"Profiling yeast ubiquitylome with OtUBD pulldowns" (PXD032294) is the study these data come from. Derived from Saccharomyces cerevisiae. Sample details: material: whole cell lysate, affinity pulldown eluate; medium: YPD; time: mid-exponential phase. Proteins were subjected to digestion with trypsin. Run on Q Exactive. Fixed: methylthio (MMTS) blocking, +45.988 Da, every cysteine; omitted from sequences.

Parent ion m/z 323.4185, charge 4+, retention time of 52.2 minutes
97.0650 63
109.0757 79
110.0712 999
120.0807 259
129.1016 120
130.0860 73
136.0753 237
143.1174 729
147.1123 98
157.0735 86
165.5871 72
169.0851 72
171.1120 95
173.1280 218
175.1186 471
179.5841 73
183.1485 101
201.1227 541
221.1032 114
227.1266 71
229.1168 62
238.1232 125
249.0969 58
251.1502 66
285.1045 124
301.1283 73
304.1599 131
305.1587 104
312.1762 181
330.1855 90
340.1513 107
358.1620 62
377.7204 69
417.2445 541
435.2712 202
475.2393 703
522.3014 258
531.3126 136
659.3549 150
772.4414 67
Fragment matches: y1 +R 175.1186 | y3 +LF 435.2712 | y4 +S 522.3014 | y5 +H 659.3549 | y5(2+) 330.1855 | y6 +L 772.4414 | b2 +M(ox)H 285.1045 | y2-NH3 305.1587 | y6-H2O(2+) 377.7204 | b2-CH4SO 221.1032 | b3-CH4SO 358.1620 | immonium H 110.0712 | immonium F 120.0807
Peptide call: M(ox)HHPLHSLFR
Assignment confidence: 0.99
Mods: oxidation on M1 | Formula: C58H87N19O13S | Calculated mass: 1289.6451 Da | Error: -0.2 ppm | Source protein: Lanosterol 14-alpha demethylase CYP51 (ERG11, P10614) | Position in protein: 376-385 | Species: Saccharomyces cerevisiae | Order not fixed by the main ion series: M1-H2, H3-P4, L8-F9